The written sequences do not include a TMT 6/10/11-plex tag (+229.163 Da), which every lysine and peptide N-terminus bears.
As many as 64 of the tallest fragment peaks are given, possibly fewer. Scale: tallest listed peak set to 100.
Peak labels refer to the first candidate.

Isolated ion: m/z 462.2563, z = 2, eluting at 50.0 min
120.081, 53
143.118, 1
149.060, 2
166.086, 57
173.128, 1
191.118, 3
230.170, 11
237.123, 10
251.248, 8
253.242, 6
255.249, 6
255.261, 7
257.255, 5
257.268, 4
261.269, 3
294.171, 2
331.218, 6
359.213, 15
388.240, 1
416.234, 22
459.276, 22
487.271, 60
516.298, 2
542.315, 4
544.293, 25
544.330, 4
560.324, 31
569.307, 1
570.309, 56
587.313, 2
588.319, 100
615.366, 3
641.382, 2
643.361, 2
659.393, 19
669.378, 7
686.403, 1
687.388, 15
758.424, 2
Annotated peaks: {"166.086": "y1 +F", "237.123": "y2 +A", "359.213": "b1 +E", "416.234": "b2 +G", "487.271": "b3 +A", "588.319": "b4 +T", "687.388": "b5 +V", "758.424": "b6 +A", "570.309": "b4-H2O", "669.378": "b5-H2O", "331.218": "a1", "388.240": "a2", "459.276": "a3", "560.324": "a4", "659.393": "a5", "120.081": "imm F", "230.170": "cleaved tag"}
ID: EGATVAF, probability 99%
Molecular formula: C39[13C]4H67N8[15N]O13; Theoretical neutral mass: 922.4963 Da; Precursor mass error: +1.9 ppm; Matched intensity: 84%; Source protein: NADPH-dependent aldehyde reductase 1 (KIW84_040221, A0A9D4X4R2); Protein positions: 65-71; Organism: Pisum sativum; Precursor neutral mass: 922.498 Da; Order taken from the database: none

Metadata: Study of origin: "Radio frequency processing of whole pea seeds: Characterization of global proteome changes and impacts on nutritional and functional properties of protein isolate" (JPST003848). This one is from Lathyrus oleraceus subsp. oleraceus. Sample conditions: material: seed protein isolate. Digest: trypsin. Instrument used: Q Exactive.